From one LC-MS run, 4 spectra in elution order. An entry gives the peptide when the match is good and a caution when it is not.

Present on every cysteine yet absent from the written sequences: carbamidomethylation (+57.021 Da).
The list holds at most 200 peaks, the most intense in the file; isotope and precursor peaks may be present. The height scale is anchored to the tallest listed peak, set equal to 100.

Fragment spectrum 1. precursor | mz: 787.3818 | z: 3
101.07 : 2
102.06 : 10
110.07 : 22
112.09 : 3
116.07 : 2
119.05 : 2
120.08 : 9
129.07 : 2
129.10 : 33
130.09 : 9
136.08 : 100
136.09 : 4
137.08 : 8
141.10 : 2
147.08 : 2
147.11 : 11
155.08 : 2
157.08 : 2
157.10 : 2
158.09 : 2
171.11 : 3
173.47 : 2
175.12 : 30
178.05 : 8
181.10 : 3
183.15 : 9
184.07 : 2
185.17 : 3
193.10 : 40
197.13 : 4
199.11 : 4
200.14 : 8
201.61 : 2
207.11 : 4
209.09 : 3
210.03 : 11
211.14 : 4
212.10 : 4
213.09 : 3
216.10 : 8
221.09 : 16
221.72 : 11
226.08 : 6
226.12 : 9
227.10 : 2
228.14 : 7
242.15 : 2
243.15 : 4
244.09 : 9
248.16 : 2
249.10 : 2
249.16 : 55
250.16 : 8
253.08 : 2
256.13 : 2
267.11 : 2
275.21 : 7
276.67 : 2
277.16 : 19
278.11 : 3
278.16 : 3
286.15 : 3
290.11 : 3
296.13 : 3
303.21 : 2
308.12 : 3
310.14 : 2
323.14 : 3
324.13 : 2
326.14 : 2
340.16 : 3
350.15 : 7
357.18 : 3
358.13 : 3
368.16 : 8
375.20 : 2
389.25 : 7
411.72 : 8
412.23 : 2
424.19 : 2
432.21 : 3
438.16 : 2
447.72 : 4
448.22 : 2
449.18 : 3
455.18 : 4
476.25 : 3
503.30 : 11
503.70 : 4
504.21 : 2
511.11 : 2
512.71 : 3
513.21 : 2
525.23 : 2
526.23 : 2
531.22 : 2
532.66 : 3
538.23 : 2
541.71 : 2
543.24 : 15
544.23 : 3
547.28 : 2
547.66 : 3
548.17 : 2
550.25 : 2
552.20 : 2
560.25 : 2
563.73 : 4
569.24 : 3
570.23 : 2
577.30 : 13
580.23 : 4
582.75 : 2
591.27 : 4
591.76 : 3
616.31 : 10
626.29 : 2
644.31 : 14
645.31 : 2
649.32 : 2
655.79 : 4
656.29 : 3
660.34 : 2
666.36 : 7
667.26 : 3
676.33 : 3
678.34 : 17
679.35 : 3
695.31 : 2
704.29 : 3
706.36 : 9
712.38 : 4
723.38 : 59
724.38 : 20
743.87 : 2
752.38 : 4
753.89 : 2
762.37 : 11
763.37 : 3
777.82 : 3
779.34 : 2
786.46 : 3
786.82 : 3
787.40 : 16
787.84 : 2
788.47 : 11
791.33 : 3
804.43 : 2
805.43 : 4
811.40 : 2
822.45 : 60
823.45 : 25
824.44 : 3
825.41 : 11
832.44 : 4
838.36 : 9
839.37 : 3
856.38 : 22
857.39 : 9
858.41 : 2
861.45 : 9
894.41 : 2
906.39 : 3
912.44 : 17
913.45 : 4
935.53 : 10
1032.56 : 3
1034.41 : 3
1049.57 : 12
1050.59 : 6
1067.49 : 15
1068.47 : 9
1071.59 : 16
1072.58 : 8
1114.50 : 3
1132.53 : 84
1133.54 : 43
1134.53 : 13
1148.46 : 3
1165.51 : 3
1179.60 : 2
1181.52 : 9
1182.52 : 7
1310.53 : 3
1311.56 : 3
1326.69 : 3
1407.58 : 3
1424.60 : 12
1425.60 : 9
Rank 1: YLTEHPDPNNENIVGYNNKK isolated at M+1
Match confidence: highly likely, 90%
Mods: none
Residues whose order the peaks leave open: Y1-L2, T3-H5, P6-D7, P8-N9
Ion assignments: E immonium at 102.06, H immonium at 110.07, y1-H2O at 129.10, y1-NH3 at 130.09, Y immonium at 136.08, Y immonium 13C at 137.08, y1 at 147.11, VG internal at 157.10, GY-CO internal at 193.10, NI-CO internal at 200.14, PN internal at 212.10, PD internal at 213.09, NE-CO internal at 216.10, GY internal at 221.09, NE-H2O internal at 226.08, NI internal at 228.14, NK internal at 243.15, NE internal at 244.09, EH-H2O internal at 249.10, a2 at 249.16, a2 13C at 250.16, EH internal at 267.11, y2 at 275.21, b2 at 277.16, YN internal at 278.11, b2 13C at 278.16, PDP internal at 310.14, HPD internal at 350.15, NNE internal at 358.13, TEH internal at 368.16, y3 at 389.25, y7^2+ at 411.72, y7^2+ 13C at 412.23, GYNN internal at 449.18, y4 at 503.30, PDPNN internal at 538.23, PNNEN internal at 569.24, b10-NH3^2+ at 582.75, b10^2+ at 591.27, a5 at 616.31, b5-H2O at 626.29, b5 at 644.31, b5 13C at 645.31, b11^2+ at 655.79, b11^2+ 13C at 656.29, y5 at 666.36, b12-NH3^2+ at 704.29, y6-NH3 at 706.36, y6 at 723.38, y6 13C at 724.38, y13-NH3^2+ at 743.87, y13^2+ at 752.38, y7-NH3 at 805.43, y7 at 822.45, y7 13C at 823.45, b7 at 856.38, b7 13C at 857.39, y8 at 935.53, y9-NH3 at 1032.56, y9 at 1049.57, y9 13C at 1050.59, b9 at 1067.49, b10 at 1181.52, b10 13C at 1182.52, b12-NH3 at 1407.58, b12 at 1424.60, b12 13C at 1425.60

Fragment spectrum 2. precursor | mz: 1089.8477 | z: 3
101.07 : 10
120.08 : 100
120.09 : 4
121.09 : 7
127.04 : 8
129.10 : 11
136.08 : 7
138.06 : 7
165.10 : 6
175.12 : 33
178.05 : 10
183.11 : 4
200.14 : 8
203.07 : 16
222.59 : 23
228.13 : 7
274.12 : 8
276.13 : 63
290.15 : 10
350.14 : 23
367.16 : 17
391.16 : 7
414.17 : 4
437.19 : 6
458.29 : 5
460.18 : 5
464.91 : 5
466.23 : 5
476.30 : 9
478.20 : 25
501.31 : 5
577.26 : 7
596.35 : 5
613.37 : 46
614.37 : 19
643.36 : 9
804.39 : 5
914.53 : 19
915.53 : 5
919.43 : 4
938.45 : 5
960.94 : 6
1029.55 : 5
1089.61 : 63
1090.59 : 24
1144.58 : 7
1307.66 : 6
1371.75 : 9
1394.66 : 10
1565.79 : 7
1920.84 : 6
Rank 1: SDFQVNLNNASRSQSSHSYDDSTLPLIDR isolated at M+1
Match confidence: more likely than not, 80%
Close rivals: something else - less likely, 20%
Ion assignments: Q immonium at 101.07, F immonium at 120.08, F immonium 13C at 121.09, Y immonium at 136.08, y1 at 175.12, QV-CO internal at 200.14, b2 at 203.07, QV internal at 228.13, FQ internal at 276.13, y2 at 290.15, b3 at 350.14, DFQ internal at 391.16, b4-H2O at 460.18, b4 at 478.20, b5 at 577.26, y5-NH3 at 596.35, y5 at 613.37, y5 13C at 614.37, b7 at 804.39, y8 at 914.53, y8 13C at 915.53, y17^2+ at 960.94, y9 at 1029.55, y10 at 1144.58, y11 at 1307.66, y12 at 1394.66

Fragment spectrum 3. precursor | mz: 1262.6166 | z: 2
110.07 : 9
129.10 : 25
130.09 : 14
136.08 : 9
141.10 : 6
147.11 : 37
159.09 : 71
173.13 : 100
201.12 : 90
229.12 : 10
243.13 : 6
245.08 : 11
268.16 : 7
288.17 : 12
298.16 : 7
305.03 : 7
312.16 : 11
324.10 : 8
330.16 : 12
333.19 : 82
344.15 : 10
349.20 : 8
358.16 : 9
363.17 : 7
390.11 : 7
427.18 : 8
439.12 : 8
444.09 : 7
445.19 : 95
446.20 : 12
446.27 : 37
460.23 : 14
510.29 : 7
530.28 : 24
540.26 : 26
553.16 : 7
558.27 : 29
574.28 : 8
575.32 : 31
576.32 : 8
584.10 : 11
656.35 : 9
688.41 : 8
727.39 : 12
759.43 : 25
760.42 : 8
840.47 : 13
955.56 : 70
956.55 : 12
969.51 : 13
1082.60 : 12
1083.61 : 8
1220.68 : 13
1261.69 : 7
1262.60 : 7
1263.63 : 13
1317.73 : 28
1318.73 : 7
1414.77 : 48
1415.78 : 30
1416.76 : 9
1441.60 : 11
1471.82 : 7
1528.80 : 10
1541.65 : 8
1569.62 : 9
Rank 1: TVEDIYCDNPPHQPVAIELWK
Match confidence: almost certain, 99%
Mods: only the fixed ones
Residues whose order the peaks leave open: T1-V2, Y6-D8, P14-V15
Ion assignments: H immonium at 110.07, y1-H2O at 129.10, y1-NH3 at 130.09, Y immonium at 136.08, y1 at 147.11, W immonium at 159.09, a2 at 173.13, b2 at 201.12, VE internal at 229.12, IE internal at 243.13, ED internal at 245.08, PVA internal at 268.16, b3-H2O at 312.16, b3 at 330.16, y2 at 333.19, VED internal at 344.15, EDI internal at 358.16, b4-H2O at 427.18, YCD internal at 439.12, b4 at 445.19, y3 at 446.27, PPHQ internal at 460.23, PVAIE internal at 510.29, a5 at 530.28, b5-H2O at 540.26, b5 at 558.27, y4 at 575.32, y4 13C at 576.32, PPHQPV internal at 656.35, y5 at 688.41, y6 at 759.43, y8 at 955.56, y10 at 1220.68, parent^2+ at 1262.60, y11 at 1317.73, y11 13C at 1318.73, y12 at 1414.77, y12 13C at 1415.78, b12 at 1441.60, y13 at 1528.80

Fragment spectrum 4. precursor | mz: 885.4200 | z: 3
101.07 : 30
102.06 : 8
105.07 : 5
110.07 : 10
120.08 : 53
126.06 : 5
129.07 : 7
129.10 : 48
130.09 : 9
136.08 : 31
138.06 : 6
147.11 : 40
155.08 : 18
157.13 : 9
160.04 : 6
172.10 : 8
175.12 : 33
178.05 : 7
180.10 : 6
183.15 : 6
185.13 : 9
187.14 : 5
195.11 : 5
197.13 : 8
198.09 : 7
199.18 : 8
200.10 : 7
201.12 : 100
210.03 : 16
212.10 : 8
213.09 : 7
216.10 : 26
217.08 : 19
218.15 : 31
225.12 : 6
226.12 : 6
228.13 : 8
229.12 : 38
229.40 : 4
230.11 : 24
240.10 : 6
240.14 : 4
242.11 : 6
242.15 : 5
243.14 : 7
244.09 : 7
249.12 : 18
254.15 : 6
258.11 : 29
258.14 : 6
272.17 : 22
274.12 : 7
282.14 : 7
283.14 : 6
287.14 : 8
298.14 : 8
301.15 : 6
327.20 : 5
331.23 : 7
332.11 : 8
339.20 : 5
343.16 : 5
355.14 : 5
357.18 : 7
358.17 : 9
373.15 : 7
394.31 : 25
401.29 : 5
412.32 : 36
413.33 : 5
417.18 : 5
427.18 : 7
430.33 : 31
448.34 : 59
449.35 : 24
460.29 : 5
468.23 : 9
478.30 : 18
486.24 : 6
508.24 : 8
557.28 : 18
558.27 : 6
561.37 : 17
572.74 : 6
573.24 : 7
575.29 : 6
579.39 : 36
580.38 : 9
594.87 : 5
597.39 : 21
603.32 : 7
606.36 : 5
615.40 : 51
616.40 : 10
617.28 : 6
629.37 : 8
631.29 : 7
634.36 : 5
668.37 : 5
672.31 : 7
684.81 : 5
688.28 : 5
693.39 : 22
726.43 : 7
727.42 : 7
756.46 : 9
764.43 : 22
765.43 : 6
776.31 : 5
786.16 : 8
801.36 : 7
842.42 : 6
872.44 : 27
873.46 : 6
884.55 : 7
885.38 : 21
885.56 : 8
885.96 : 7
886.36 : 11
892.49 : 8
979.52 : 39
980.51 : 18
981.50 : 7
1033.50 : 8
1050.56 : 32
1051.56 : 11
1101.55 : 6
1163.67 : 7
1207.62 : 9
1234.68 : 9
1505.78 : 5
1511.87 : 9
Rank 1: DISEDQSSAEQ(+0.98)TQALASQASQFLAK
Match confidence: less likely, 30%
Close rivals: DISEDQSSAEQTQ(+0.98)ALASQASQFLAK - less likely, 30%; DISEDQ(+0.98)SSAEQTQALASQASQFLAK - less likely, 25%; something else - less likely, 15%
The site of the modification is ambiguous.
Ion assignments (first sequence): Q immonium at 101.07, E immonium at 102.06, F immonium at 120.08, y1-H2O at 129.10, y1-NH3 at 130.09, y1 at 147.11, a2 at 201.12, y2 at 218.15, b2 at 229.12, TQA-H2O internal at 283.14, ASQ internal at 287.14, b3-H2O at 298.14, TQA internal at 301.15, y3 at 331.23, SED internal at 332.11, ASQA internal at 358.17, b4-H2O at 427.18, y4-H2O at 460.29, y4 at 478.30, y5 at 606.36, b6 at 688.28, y6 at 693.39, y7 at 764.43, y7 13C at 765.43, y8 at 892.49, y9 at 979.52, y10 at 1050.56, y10 13C at 1051.56, y12 at 1234.68

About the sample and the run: The sample is from Homo sapiens. Recorded for this sample: material: colon tissue; method: LC-MS/MS, Q Exactive HF. Cleavage enzyme: trypsin. The fragmentation method was HCD.